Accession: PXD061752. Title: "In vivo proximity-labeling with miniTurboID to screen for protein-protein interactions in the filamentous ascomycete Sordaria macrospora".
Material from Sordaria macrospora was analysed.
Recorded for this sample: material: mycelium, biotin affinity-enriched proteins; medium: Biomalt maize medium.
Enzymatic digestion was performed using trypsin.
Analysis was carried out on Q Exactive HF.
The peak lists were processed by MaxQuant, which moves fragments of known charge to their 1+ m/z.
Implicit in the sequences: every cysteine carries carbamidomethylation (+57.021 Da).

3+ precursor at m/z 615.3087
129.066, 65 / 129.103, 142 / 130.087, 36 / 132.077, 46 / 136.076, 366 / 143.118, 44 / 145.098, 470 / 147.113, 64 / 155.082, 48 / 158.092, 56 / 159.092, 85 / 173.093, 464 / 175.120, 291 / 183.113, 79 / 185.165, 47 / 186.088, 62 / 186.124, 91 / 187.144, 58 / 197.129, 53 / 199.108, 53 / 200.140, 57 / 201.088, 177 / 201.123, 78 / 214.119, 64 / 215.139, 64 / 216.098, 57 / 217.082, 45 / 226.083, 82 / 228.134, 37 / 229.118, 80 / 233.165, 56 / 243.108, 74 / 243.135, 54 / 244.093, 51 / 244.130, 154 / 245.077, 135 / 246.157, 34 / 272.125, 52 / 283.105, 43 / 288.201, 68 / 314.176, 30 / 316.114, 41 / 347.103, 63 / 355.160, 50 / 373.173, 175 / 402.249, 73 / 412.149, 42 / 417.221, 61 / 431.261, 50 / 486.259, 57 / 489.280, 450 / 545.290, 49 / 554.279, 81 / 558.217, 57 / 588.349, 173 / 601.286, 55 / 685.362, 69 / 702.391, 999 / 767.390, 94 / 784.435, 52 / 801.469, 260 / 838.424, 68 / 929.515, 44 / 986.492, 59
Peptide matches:
1. TAAEIDEANQVNVSNLR 0.99
Modifications: none
Intensity explained: 71%
Cleavages seen: 13 of 16
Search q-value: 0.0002
Source protein: Cytochrome b-c1 complex subunit Rieske, mitochondrial (SMACR_04732, A0A8S8ZFT7)
Observed mass: 1842.904 Da
Ion assignments:
y1: 175.120
y2: 288.201
y3: 402.249
y4: 489.280
y5: 588.349
y6: 702.391
y7: 801.469
y8: 929.515
b2: 173.093
b3: 244.130
b4: 373.173
b5: 486.259
b6: 601.286
y1-NH3: 158.092
y6-NH3: 685.362
y7-NH3: 784.435
b2-H2O: 155.082
b4-H2O: 355.160
a2: 145.098
int. AN: 186.088
int. VN-CO: 186.124
int. QV-CO: 200.140
int. AE: 201.088
int. ID-CO: 201.123
int. VN: 214.119
int. EI-CO: 215.139
int. DE-CO: 217.082
int. QV: 228.134
int. ID: 229.118
int. NQ: 243.108
int. EI: 243.135
int. DE: 245.077
int. AAE: 272.125
int. DEA: 316.114